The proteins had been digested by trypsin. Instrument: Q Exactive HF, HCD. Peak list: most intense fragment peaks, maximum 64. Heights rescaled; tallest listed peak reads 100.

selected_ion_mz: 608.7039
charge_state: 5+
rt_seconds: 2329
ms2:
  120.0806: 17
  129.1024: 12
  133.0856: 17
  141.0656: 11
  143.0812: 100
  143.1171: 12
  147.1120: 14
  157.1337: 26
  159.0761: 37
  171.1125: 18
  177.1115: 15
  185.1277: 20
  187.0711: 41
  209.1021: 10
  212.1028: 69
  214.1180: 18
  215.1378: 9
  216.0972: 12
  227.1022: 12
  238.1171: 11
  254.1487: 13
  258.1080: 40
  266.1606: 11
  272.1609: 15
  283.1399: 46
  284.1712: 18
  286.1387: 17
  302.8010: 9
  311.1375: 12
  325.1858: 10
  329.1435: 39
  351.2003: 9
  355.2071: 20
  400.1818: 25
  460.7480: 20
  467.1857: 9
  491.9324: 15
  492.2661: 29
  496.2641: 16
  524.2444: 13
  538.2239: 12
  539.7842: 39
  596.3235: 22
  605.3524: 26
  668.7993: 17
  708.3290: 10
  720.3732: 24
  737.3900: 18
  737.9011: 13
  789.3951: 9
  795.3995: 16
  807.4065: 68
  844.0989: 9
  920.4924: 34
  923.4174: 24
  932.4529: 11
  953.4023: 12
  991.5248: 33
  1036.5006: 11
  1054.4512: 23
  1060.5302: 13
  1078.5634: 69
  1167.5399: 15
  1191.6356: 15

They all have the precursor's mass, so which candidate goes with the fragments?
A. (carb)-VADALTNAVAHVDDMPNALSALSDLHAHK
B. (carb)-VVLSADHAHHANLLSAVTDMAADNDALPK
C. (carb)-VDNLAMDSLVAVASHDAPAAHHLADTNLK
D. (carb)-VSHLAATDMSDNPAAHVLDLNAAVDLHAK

A: (carb)-VADALTNAVAHVDDMPNALSALSDLHAHK. Matches among the b and y ions: 21 for A, 3 for B, 4 for C and 4 for D.

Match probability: 85%
Peak identities: 147.1120 -> y1 | 284.1712 -> y2 | 355.2071 -> y3 | 492.2661 -> y4 | 605.3524 -> y5 | 720.3732 -> y6 | 807.4065 -> y7 | 920.4924 -> y8 | 460.7480 -> y8++ | 991.5248 -> y9 | 496.2641 -> y9++ | 1078.5634 -> y10 | 539.7842 -> y10++ | 1191.6356 -> y11 | 596.3235 -> y11++ | 737.3900 -> y14++ | 491.9324 -> y14+++ | 143.0812 -> b1 | 214.1180 -> b2 | 329.1435 -> b3 | 400.1818 -> b4 | 129.1024 -> y1-H2O | 266.1606 -> y2-H2O | 789.3951 -> y7-H2O | 311.1375 -> b3-H2O | 141.0656 -> int SA-H2O | 143.1171 -> int AV-CO | 157.1337 -> int AL-CO | 159.0761 -> int SA | 171.1125 -> int AV | 185.1277 -> int AL | 187.0711 -> int AD | 209.1021 -> int AH | 212.1028 -> int PN | 215.1378 -> int LT | 216.0972 -> int TN | 254.1487 -> int ALS-H2O | 258.1080 -> int ADA | 272.1609 -> int ALS | 283.1399 -> int PNA | 467.1857 -> int HVDD